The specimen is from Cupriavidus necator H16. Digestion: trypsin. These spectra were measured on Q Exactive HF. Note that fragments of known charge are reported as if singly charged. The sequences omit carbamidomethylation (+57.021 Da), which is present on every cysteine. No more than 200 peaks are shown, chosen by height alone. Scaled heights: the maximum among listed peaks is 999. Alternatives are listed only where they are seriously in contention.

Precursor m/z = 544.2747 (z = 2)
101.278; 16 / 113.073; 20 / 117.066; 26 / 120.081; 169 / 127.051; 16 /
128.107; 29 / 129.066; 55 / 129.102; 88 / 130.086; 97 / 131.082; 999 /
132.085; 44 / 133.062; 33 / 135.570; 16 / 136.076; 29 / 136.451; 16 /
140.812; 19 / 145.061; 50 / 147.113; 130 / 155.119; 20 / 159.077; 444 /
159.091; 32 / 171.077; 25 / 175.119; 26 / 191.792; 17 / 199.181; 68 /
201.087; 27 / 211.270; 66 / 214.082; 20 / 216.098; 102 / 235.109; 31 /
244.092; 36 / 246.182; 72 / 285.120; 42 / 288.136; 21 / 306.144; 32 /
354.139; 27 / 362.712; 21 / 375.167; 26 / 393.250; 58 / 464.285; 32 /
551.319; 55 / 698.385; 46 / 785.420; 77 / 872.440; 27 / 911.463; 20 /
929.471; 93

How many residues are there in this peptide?
Its length is 11 residues.

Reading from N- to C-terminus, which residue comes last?
Lysine, K.

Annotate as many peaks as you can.
int(GS-CO) = 117.066 | immonium F = 120.081 | int(GS-H2O) = 127.051 | int(AG) = 129.066 | y1-H2O = 129.102 | y1-NH3 = 130.086 | a2 = 131.082 | a2 13C = 132.085 | int(GS) = 145.061 | y1 = 147.113 | b2 = 159.077 | b3 = 216.098 | int(SF) = 235.109 | y2 = 246.182 | b4-H2O = 285.120 | int(FSA-H2O) = 288.136 | int(FSA) = 306.144 | y3 = 393.250 | y4 = 464.285 | y5 = 551.319 | y6 = 698.385 | y7 = 785.420 | y9-H2O = 911.463 | y9 = 929.471

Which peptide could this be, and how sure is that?
SAGSSFSAFVK
Assignment confidence: confident, 99%

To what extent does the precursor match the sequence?
m/z (calc) = 544.2746; error = +0.3 ppm.

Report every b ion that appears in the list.
b2 and b3.